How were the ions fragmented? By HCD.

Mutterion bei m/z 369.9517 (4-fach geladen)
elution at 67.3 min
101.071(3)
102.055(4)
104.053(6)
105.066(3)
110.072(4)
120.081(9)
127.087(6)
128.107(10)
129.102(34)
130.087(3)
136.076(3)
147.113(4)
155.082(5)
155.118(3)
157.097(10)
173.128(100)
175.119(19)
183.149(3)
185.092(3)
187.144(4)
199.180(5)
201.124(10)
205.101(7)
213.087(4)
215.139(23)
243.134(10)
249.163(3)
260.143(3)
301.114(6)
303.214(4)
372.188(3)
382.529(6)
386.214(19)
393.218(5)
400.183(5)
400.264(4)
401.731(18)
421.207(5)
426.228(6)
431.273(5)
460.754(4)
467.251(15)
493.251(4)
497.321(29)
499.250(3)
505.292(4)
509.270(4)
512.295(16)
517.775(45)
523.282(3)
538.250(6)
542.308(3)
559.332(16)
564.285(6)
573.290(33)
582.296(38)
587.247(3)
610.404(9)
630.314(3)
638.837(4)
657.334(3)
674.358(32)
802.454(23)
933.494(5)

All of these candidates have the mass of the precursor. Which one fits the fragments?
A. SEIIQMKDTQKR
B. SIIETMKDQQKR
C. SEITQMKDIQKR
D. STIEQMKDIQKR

B; SIIETMKDQQKR. Matching the b and y ions to the spectrum gives 4 for A, 14 for B, 3 for C and 3 for D.

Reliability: 0.99
Assignments:
m/z 101.071: Q immonium
m/z 102.055: E immonium
m/z 104.053: M immonium
m/z 173.128: a2
m/z 175.119: y1
m/z 201.124: b2
m/z 215.139: int. IE-CO
m/z 243.134: int. IE
m/z 260.143: int. MK
m/z 303.214: y2
m/z 372.188: int. KDQ
m/z 393.218: b7-H2O++
m/z 401.731: y6++
m/z 426.228: y10+++
m/z 431.273: y3
m/z 467.251: y7++
m/z 517.775: y8++
m/z 542.308: y4-NH3
m/z 559.332: y4
m/z 573.290: y9-H2O++
m/z 582.296: y9++
m/z 638.837: y10++
m/z 657.334: b6-H2O
m/z 674.358: y5
m/z 802.454: y6
m/z 933.494: y7